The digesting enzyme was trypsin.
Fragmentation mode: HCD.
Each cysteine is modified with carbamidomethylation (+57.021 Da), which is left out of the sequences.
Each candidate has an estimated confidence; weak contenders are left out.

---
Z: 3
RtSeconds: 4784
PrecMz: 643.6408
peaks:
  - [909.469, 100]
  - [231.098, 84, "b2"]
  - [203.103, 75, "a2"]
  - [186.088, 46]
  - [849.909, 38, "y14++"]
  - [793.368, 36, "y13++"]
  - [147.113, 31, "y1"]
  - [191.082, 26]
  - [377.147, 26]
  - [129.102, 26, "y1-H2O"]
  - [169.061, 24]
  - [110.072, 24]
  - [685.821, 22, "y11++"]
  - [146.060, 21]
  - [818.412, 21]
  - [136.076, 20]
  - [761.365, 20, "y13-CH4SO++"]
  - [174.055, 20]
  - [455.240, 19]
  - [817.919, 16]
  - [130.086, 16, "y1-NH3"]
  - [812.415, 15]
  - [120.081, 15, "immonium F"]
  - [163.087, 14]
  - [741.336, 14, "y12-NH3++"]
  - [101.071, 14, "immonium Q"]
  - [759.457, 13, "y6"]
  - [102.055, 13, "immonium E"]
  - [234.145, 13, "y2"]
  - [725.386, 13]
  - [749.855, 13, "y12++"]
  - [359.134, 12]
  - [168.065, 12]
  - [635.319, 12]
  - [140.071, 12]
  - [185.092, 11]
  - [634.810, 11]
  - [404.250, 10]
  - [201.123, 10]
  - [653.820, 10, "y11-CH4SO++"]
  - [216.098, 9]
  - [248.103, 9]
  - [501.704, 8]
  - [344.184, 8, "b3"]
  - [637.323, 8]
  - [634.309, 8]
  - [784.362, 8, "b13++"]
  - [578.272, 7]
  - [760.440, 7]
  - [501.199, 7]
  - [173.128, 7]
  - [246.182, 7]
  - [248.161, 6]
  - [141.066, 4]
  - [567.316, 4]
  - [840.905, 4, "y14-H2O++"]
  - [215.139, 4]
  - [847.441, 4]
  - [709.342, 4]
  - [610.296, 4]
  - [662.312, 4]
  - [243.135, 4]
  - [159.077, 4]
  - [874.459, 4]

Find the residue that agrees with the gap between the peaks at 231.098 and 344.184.
The observed gap, 113.086, agrees with the residue mass of leucine or isoleucine (L/I), 113.084.

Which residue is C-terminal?
It is lysine (K).

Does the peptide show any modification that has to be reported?
Yep: oxidation on M8.

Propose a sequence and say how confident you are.
TELSQSDM[+15.9949]FDQRLQSK
Probability correct: 99%